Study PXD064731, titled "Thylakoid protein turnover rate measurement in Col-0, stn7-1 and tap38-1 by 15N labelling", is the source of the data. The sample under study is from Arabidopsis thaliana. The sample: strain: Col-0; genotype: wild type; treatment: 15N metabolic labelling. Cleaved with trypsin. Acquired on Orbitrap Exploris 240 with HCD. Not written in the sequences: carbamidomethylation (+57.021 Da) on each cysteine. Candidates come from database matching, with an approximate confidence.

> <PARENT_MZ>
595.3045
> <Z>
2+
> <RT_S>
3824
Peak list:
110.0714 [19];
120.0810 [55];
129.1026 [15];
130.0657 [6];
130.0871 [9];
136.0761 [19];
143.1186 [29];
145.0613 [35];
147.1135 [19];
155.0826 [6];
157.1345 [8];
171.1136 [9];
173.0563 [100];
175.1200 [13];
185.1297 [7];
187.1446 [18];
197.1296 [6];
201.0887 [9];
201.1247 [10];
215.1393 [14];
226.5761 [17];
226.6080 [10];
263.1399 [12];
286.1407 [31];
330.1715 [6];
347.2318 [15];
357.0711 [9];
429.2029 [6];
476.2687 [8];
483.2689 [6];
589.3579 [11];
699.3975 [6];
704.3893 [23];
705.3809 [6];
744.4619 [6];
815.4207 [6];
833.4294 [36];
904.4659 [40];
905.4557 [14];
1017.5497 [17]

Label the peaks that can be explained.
{"y1 +K": 147.1135, "y3 +SL": 347.2318, "y4 +E": 476.2687, "y5 +I": 589.3579, "y6 +D": 704.3893, "y7 +E": 833.4294, "y8 +A": 904.4659, "y9 +L": 1017.5497, "b1 +(carb)-E": 173.0563, "b2 +L": 286.1407, "y1-H2O": 129.1026, "y1-NH3": 130.0871, "y7-H2O": 815.4207, "a1": 145.0613, "internal-LA-CO": 157.1345, "internal-LA": 185.1297, "internal-AE": 201.0887, "internal-SL": 201.1247, "internal-LAED": 429.2029}

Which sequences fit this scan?
* (carb)-ELAEDIESLK	probable, 90%

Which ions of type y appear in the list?
y1, y3, y4, y5, y6, y7, y8 and y9.

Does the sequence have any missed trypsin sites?
Zero.

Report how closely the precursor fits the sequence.
From the calculated m/z, 595.3010, an error of +5.9 ppm follows.

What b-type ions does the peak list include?
b1 and b2.